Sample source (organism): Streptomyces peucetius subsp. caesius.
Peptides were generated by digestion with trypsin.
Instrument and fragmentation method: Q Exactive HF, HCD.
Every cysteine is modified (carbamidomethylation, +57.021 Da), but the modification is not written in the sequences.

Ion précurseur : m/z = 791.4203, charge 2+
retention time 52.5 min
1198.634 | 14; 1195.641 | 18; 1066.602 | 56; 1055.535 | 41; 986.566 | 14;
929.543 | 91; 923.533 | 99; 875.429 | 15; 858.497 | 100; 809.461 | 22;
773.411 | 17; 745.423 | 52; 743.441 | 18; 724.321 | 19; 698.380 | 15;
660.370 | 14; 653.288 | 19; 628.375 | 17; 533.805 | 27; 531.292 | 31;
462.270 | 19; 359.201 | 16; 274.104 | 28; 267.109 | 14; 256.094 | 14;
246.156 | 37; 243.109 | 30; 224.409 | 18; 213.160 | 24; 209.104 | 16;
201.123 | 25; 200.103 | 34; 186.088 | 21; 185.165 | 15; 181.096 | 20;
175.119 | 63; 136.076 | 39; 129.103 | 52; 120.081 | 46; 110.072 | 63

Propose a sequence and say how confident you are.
{"ADSLEHALSLAVEAR": "near certain"}

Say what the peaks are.
110.07 -> immonium H, 175.12 -> y1, 201.12 -> internal SL, 209.10 -> internal HA, 246.16 -> y2, 256.09 -> b3-H2O, 267.11 -> internal EH, 274.10 -> b3, 533.81 -> y10++, 653.29 -> b6, 698.38 -> y13++, 724.32 -> b7, 745.42 -> y7, 858.50 -> y8, 929.54 -> y9, 1066.60 -> y10, 1195.64 -> y11

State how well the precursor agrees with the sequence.
The calculated m/z equals 791.4152; accordingly, the error equals +6.5 ppm.

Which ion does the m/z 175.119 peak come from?
m/z: 175.119 | Ion: y1 | Description: the last residue (R), charge 1+

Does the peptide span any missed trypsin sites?
No.

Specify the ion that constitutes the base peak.
m/z 858.497 is identified as y8, representing the last 8 residues (LSLAVEAR), charge 1+.